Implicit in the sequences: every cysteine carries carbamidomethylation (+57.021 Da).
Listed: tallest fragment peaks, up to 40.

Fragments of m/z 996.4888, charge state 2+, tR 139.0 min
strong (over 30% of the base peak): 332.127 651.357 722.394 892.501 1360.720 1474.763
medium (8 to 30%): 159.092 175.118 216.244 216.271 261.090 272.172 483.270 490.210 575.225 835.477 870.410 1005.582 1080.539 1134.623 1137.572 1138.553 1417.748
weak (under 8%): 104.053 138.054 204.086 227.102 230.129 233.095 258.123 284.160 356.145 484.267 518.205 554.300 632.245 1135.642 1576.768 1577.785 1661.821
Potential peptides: {"MEAWGGPEELGLAPAPNPR": "very strong, 99%"}
Modifications: none; Monoisotopic mass: 1990.9571 Da; Matched intensity: 83%; Cleavages seen: 15 of 18; Protein match: Protein shisa-7 (SHISA7, A6NL88); Location: 363-381; Organism: Homo sapiens; Residues the ladder does not order: M1-E2, P7-E8, P16-N17
What each peak is:
m/z 175.118: y1
m/z 272.172: y2
m/z 483.270: y4
m/z 554.300: y5
m/z 651.357: y6
m/z 722.394: y7
m/z 835.477: y8
m/z 892.501: y9
m/z 1005.582: y10
m/z 1134.623: y11
m/z 1360.720: y13
m/z 1417.748: y14
m/z 1474.763: y15
m/z 261.090: b2
m/z 332.127: b3
m/z 518.205: b4
m/z 575.225: b5
m/z 632.245: b6
m/z 233.095: a2
m/z 490.210: a4
m/z 227.102: internal PE
m/z 230.129: internal AW-CO
m/z 258.123: internal AW
m/z 356.145: internal PEE
m/z 104.053: M immonium
m/z 159.092: W immonium

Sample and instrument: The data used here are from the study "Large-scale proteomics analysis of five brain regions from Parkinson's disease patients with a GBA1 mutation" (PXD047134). The sample derives from Homo sapiens. The sample: material: brain tissue; clinical group: idiopathic Parkinson's disease. The sample was digested using trypsin. Fragmentation: HCD; instrument: Q Exactive HF.